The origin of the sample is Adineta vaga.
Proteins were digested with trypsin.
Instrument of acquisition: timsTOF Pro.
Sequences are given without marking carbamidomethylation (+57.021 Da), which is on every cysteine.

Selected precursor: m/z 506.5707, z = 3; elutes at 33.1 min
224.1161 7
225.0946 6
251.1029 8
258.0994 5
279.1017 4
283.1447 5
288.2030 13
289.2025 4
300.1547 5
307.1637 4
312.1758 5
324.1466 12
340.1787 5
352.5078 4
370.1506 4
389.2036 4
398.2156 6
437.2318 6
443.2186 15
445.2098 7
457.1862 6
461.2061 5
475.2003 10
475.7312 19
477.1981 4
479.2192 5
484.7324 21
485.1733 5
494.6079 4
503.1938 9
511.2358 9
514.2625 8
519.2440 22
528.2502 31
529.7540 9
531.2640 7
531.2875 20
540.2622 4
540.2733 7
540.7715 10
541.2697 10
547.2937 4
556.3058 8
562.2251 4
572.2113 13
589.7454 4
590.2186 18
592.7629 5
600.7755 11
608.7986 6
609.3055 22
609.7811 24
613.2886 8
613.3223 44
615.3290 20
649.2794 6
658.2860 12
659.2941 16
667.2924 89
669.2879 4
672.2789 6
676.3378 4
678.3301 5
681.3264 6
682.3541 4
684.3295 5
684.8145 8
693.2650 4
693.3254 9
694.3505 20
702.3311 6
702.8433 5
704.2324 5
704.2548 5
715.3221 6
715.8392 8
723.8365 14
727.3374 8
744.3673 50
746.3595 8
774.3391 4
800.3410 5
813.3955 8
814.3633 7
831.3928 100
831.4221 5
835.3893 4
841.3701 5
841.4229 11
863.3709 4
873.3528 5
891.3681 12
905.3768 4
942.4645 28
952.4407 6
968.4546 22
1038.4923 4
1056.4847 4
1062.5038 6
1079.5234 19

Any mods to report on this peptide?
No.

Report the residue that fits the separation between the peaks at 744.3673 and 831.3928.
The separation is 87.0255, consistent with serine (S) at residue mass 87.0320.

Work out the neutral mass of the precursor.
From (m/z − 1.00728) × 3 we get 1516.690 Da.

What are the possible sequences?
ALDYSHSMGIMHR
Certainty: 99%

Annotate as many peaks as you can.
{"312.1758": "y_2", "443.2186": "y_3", "556.3058": "y_4", "613.3223": "y_5", "307.1637": "y_5++", "744.3673": "y_6", "831.3928": "y_7", "968.4546": "y_8", "484.7324": "y_8++", "528.2502": "y_9++", "609.7811": "y_10++", "667.2924": "y_11++", "723.8365": "y_12++", "300.1547": "b_3", "774.3391": "b_7", "905.3768": "b_8", "727.3374": "y_6-NH3", "813.3955": "y_7-H2O", "814.3633": "y_7-NH3", "475.7312": "y_8-H2O++", "519.2440": "y_9-H2O++", "600.7755": "y_10-H2O++", "658.2860": "y_11-H2O++", "715.3221": "y_12-NH3++", "445.2098": "b_4-H2O", "669.2879": "b_6-H2O", "251.1029": "int(YS)"}

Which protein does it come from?
non-specific serine/threonine protein kinase (EDS130_LOCUS9421, A0A813Z5W7, Adineta ricciae), residues 141 to 153 (other genes whose proteins hold it: 4).

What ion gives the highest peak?
m/z 831.3928 is labelled y_7, which refers to the last 7 residues (SMGIMHR), charge 1+.

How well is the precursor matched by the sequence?
Calculation gives m/z 506.5711, hence an error of -0.8 ppm.